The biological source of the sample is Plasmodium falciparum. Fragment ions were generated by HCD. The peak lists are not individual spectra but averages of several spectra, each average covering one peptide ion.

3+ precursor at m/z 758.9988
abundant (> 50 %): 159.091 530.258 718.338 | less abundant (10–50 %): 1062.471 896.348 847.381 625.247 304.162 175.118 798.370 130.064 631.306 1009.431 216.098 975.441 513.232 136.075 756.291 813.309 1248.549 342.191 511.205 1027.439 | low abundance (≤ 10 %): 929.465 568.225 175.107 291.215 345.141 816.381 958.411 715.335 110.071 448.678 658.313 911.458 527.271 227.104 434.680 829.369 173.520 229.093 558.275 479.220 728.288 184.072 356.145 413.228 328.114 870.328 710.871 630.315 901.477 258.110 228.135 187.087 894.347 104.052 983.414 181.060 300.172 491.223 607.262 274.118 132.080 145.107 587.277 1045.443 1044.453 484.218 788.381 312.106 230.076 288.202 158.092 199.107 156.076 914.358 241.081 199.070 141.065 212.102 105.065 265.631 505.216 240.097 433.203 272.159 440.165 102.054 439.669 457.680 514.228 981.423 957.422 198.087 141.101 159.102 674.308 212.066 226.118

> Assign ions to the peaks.
175.118: y1+ +R, 304.162: y2+ +E, 433.203: y3+ +E, 530.258: y4+ +P, 265.631: y4++, 631.306: y5+ +T, 718.338: y6+ +S, 847.381: y7+ +E, 975.441: y8+ +Q, 1062.471: y9+ +S, 1248.549: y10+ +W, 312.106: b1+ +[iTRAQ4plex]-S[Phospho], 440.165: b2+ +Q, 511.205: b3+ +A, 568.225: b4+ +G, 625.247: b5+ +G, 756.291: b6+ +M, 813.309: b7+ +G, 914.358: b8+ +T, 1027.439: b9+ +L, 158.092: y1-NH3+, 513.232: y4-NH3+, 829.369: y7-H2O+, 957.422: y8-H2O+, 958.411: y8-NH3+, 479.220: y8-H2O++, 1044.453: y9-H2O+, 1045.443: y9-NH3+, 342.191: b2-H3PO4+, 413.228: b3-H3PO4+, 527.271: b5-H3PO4+, 658.313: b6-H3PO4+, 715.335: b7-H3PO4+, 816.381: b8-H3PO4+, 896.348: b8-H2O+, 929.465: b9-H3PO4+, 1009.431: b9-H2O+, 728.288: a6+, 198.087: internal-SQ-H2O, 199.107: internal-TP, 216.098: internal-SQ, 227.104: internal-PE, 240.097: internal-QE-H2O, 258.110: internal-QE, 272.159: internal-GTL, 274.118: internal-WS, 300.172: internal-LW, 345.141: internal-SQE, 356.145: internal-PEE, 102.054: imm(E), 104.052: imm(M), 159.091: imm(W), 145.107: tag ion, 514.228: y4-NH3+ M+1

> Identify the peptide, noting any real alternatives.
[iTRAQ4plex]-S[Phospho]QAGGMGTLWSQESTPEER (confidence 99%)

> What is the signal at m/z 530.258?
It is y4+ at m/z 530.258: the last 4 residues (PEER), charge 1+.

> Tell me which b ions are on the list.
b1, b2, b3, b4, b5, b6, b7, b8 and b9.

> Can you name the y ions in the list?
y1, y2, y3, y4, y5, y6, y7, y8, y9 and y10.